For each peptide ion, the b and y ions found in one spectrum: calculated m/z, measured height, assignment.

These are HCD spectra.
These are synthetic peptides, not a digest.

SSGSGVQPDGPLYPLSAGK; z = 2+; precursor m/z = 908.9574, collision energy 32
147.11 <3%> [y1] 175.07 <3%> [b2] 204.13 <11%> [y2] 232.09 <2%> [b3] 275.17 <10%> [y3] 319.12 <4%> [b4] 362.20 <18%> [y4] 376.15 <11%> [b5]
475.21 <19%> [b6] 475.29 <3%> [y5] 572.34 <100%> [y6] 603.27 <10%> [b7] 607.82 <5%> [y12^2+] 735.40 <19%> [y7] 815.35 <1%> [b9] 872.37 <1%> [b10]
945.54 <10%> [y9] 1002.56 <24%> [y10] 1082.51 <1%> [b12] 1117.59 <6%> [y11] 1214.64 <84%> [y12] 1245.57 <2%> [b13] 1342.70 <5%> [y13] 1498.79 <2%> [y15]

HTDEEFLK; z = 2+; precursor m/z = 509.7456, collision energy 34
147.11 <100%> [y1] 239.11 <41%> [b2] 260.20 <43%> [y2] 354.14 <12%> [b3] 407.27 <26%> [y3] 483.18 <20%> [b4] 536.31 <12%> [y4] 612.23 <83%> [b5]
665.35 <14%> [y5] 759.29 <73%> [b6] 780.38 <31%> [y6] 872.38 <13%> [b7] 881.43 <65%> [y7]

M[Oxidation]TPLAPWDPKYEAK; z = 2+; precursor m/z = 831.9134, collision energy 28
147.11 <12%> [y1] 218.15 <8%> [y2] 249.09 <27%> [b2] 459.23 <14%> [b4] 530.26 <20%> [b5] 602.80 <13%> [y10^2+] 707.87 <67%> [y12^2+] 735.40 <54%> [y6]
1133.56 <100%> [y9] 1204.60 <18%> [y10] 1414.74 <41%> [y12]

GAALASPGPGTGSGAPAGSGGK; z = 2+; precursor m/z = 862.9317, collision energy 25
147.11 <3%> [y1] 200.10 <16%> [b3] 204.13 <2%> [y2] 261.16 <5%> [y3] 313.19 <13%> [b4] 348.19 <4%> [y4] 384.22 <20%> [b5] 405.21 <5%> [y5]
471.26 <36%> [b6] 550.77 <6%> [y14^2+] 568.31 <4%> [b7] 573.30 <35%> [y7] 579.28 <4%> [y15^2+] 625.33 <6%> [b8] 627.81 <100%> [y16^2+] 644.34 <3%> [y8]
671.32 <44%> [y17^2+] 701.36 <5%> [y9] 706.84 <4%> [y18^2+] 763.38 <5%> [y19^2+] 779.40 <3%> [b10] 788.39 <4%> [y10] 798.90 <3%> [y20^2+] 845.41 <32%> [y11]
880.45 <5%> [b11] 946.46 <5%> [y12] 1003.48 <3%> [y13] 1100.53 <16%> [y14] 1152.56 <6%> [b15] 1157.55 <14%> [y15] 1254.61 <98%> [y16] 1341.64 <27%> [y17]
1412.68 <9%> [y18]

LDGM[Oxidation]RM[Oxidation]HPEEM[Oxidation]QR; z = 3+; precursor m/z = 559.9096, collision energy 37
175.12 <18%> [y1] 229.12 <9%> [b2] 303.18 <5%> [y2] 403.18 <100%> [y6^2+] 437.19 <9%> [b7^2+] 450.21 <7%> [y3] 550.24 <6%> [b9^2+] 579.26 <30%> [y4]
614.76 <4%> [b10^2+] 708.30 <39%> [y5] 736.31 <5%> [b6] 805.35 <43%> [y6] 873.37 <19%> [b7]

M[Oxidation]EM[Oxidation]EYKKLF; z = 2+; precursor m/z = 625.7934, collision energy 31
166.09 <70%> [y1] 277.09 <98%> [b2] 279.17 <100%> [y2] 407.27 <48%> [y3] 486.71 <53%> [b7^2+] 543.25 <98%> [b8^2+] 974.50 <55%> [y7]

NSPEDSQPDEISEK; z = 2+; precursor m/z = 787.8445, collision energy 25
147.11 <1%> [y1] 202.08 <5%> [b2] 276.16 <1%> [y2] 299.14 <1%> [b3] 363.19 <5%> [y3] 428.18 <1%> [b4] 476.27 <2%> [y4] 543.20 <1%> [b5]
605.31 <2%> [y5] 630.24 <1%> [b6] 687.31 <100%> [y12^2+] 720.34 <1%> [y6] 730.82 <9%> [y13^2+] 758.30 <3%> [b7] 817.39 <23%> [y7] 945.45 <3%> [y8]
1032.48 <6%> [y9] 1099.42 <1%> [b10] 1147.51 <6%> [y10] 1212.50 <1%> [b11] 1276.55 <2%> [y11] 1373.61 <11%> [y12] 1428.58 <1%> [b13]

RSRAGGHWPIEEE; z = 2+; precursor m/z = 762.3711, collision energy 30
148.06 <5%> [y1] 277.10 <11%> [y2] 454.73 <36%> [b8^2+] 559.80 <27%> [b10^2+] 616.28 <100%> [y5] 624.32 <87%> [b11^2+] 688.84 <90%> [b12^2+] 722.38 <9%> [b7]
802.36 <21%> [y6] 908.46 <21%> [b8]

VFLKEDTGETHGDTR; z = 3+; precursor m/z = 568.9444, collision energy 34
175.12 <43%> [y1] 247.14 <31%> [b2] 276.17 <100%> [y2] 293.14 <9%> [y5^2+] 343.66 <7%> [y6^2+] 448.22 <27%> [y4] 487.22 <8%> [y9^2+] 585.27 <30%> [y5]
673.30 <27%> [y12^2+] 686.32 <20%> [y6] 729.84 <6%> [y13^2+] 872.39 <9%> [y8] 973.43 <7%> [y9] 1088.46 <6%> [y10] 1217.50 <8%> [y11]

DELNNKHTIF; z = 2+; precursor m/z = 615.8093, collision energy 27
166.09 <15%> [y1] 245.08 <46%> [b2] 279.17 <19%> [y2] 358.16 <7%> [b3] 380.21 <3%> [y6^2+] 380.22 <3%> [y3] 426.20 <16%> [b7^2+] 437.23 <7%> [y7^2+]
472.20 <3%> [b4] 476.73 <100%> [b8^2+] 493.77 <31%> [y8^2+] 517.28 <7%> [y4] 533.27 <68%> [b9^2+] 558.30 <14%> [y9^2+] 645.37 <8%> [y5] 759.41 <11%> [y6]
851.40 <5%> [b7] 873.46 <23%> [y7] 952.45 <26%> [b8] 986.54 <13%> [y8] 1065.53 <5%> [b9]

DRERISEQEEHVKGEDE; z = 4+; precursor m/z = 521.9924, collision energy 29
148.06 <45%> [y1] 263.09 <13%> [y2] 407.19 <12%> [y7^2+] 443.72 <6%> [b7^2+] 470.55 <27%> [b11^3+] 471.71 <17%> [y8^2+] 503.57 <7%> [b12^3+] 507.75 <9%> [b8^2+]
546.27 <10%> [b13^3+] 565.28 <11%> [b14^3+] 572.27 <38%> [b9^2+] 577.25 <10%> [y5] 608.29 <43%> [b15^3+] 636.79 <35%> [b10^2+] 646.64 <100%> [b16^3+] 676.31 <12%> [y6]
705.32 <20%> [b11^2+] 754.86 <13%> [b12^2+] 813.37 <5%> [y7]

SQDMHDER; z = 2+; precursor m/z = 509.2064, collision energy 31
175.12 <98%> [y1] 216.10 <36%> [b2] 278.63 <13%> [y4^2+] 304.16 <81%> [y2] 331.12 <41%> [b3] 344.15 <15%> [y5^2+] 401.66 <15%> [y6^2+] 419.19 <26%> [y3]
556.25 <45%> [y4] 687.29 <48%> [y5] 714.25 <15%> [b6] 802.31 <100%> [y6]

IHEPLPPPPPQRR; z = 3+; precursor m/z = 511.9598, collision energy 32
175.12 <13%> [y1] 251.15 <55%> [b2] 327.20 <3%> [y5^2+] 344.19 <4%> [b6^2+] 375.72 <15%> [y6^2+] 380.19 <45%> [b3] 392.72 <1%> [b7^2+] 424.25 <14%> [y7^2+]
472.77 <96%> [y8^2+] 477.25 <3%> [b4] 529.32 <7%> [y9^2+] 556.33 <3%> [y4] 577.84 <100%> [y10^2+] 590.33 <8%> [b5] 642.36 <49%> [y11^2+] 653.38 <8%> [y5]
710.89 <2%> [y12^2+] 750.44 <11%> [y6] 847.49 <10%> [y7] 944.54 <6%> [y8]